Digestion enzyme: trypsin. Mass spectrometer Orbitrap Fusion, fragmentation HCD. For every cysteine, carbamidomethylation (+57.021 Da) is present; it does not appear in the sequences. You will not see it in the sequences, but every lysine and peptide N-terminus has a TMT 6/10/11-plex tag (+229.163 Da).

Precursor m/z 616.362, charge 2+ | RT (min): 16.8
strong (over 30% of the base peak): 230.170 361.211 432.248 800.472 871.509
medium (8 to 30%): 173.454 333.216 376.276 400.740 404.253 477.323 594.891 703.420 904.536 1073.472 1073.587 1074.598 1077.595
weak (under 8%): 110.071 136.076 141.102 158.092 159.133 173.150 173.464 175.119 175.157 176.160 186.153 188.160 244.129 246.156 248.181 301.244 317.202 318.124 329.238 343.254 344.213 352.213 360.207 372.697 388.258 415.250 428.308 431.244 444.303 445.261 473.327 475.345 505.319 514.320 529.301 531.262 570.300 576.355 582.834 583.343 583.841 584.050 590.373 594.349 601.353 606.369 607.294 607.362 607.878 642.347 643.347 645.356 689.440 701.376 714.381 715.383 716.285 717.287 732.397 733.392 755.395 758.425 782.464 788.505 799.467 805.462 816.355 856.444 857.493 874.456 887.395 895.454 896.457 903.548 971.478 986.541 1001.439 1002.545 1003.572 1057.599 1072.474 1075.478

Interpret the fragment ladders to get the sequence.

The neutral mass calculated from the precursor m/z 616.362 and charge 2+ is 1230.709 Da.

y ladder, starting at 19.018 for water plus a proton, read from the C-terminus:
y1 376.276: +357.258 = K(+229.16)
y2 477.323: +101.047 = T
y3 606.369: +129.046 = E
y4 703.420: +97.051 = P
y5 800.472: +97.052 = P
y6 871.509: +71.037 = A
Between the last y ion and the whole peptide (MH+): 360.21 = M with the terminal +229.16

b ions, from the N-terminus, starting at a proton (1.007):
b1 361.211: +360.204 = M with the terminal +229.16
b2 432.248: +71.037 = A
b3 529.301: +97.053 = P
b5 755.395: +226.094 = a gap (could be E + P, in either order)
b6 856.444: +101.049 = T
From: last b ion; to: whole peptide (MH+ - H2O); difference: 357.26 = K(+229.16)

Result: MAPPETK, 1230.705 Da (calculated).

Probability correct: 0.99
Assigned peaks:
- tag ion, 230.170
- a1+, 333.216
- y4++, 352.213
- b1+, 361.211
- y1+, 376.276
- y5++, 400.740
- a2+, 404.253
- b2+, 432.248
- y2+, 477.323
- b3+, 529.301
- y3+, 606.369
- y4+, 703.420
- b5+, 755.395
- y5-H2O+, 782.464
- y5+, 800.472
- b6+, 856.444
- y6+, 871.509